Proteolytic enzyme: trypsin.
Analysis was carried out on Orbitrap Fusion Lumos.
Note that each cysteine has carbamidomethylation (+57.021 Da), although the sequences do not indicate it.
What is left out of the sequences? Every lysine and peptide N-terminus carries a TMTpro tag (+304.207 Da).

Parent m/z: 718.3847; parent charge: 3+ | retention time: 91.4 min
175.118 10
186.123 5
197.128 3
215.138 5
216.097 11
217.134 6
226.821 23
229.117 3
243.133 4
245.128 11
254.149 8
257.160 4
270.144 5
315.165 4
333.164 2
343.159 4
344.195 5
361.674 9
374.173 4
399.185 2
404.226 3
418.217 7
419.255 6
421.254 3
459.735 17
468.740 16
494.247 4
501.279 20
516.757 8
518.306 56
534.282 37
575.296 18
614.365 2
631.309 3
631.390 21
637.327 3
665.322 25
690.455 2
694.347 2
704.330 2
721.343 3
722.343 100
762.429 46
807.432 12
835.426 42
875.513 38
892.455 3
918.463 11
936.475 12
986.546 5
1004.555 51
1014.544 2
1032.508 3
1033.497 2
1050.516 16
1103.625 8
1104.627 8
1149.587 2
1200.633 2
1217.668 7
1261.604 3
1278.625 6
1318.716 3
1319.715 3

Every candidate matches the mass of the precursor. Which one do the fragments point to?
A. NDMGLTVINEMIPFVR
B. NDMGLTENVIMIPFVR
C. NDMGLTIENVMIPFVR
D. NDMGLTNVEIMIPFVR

Choose D, NDMGLTNVEIMIPFVR.

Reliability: almost certain
Annotated peaks: 175.118 = y1 | 421.254 = y3 | 518.306 = y4 | 631.390 = y5 | 762.429 = y6 | 875.513 = y7 | 1004.555 = y8 | 1103.625 = y9 | 1217.668 = y10 | 1318.716 = y11 | 419.255 = b1 | 534.282 = b2 | 665.322 = b3 | 722.343 = b4 | 835.426 = b5 | 936.475 = b6 | 1050.516 = b7 | 1149.587 = b8 | 1278.625 = b9 | 257.160 = y2-NH3 | 404.226 = y3-NH3 | 501.279 = y4-NH3 | 614.365 = y5-NH3 | 986.546 = y8-H2O | 1200.633 = y10-NH3 | 704.330 = b4-H2O | 918.463 = b6-H2O | 1032.508 = b7-H2O | 1033.497 = b7-NH3 | 1261.604 = b9-NH3 | 637.327 = a3 | 694.347 = a4 | 807.432 = a5 | 197.128 = internal LT-H2O | 215.138 = internal LT | 216.097 = internal TN | 217.134 = internal PF-CO | 229.117 = internal VE | 243.133 = internal EI | 245.128 = internal PF | 315.165 = internal TNV | 343.159 = internal NVE | 344.195 = internal PFV | 374.173 = internal EIM | 1104.627 = y9 13C | 1319.715 = y11 13C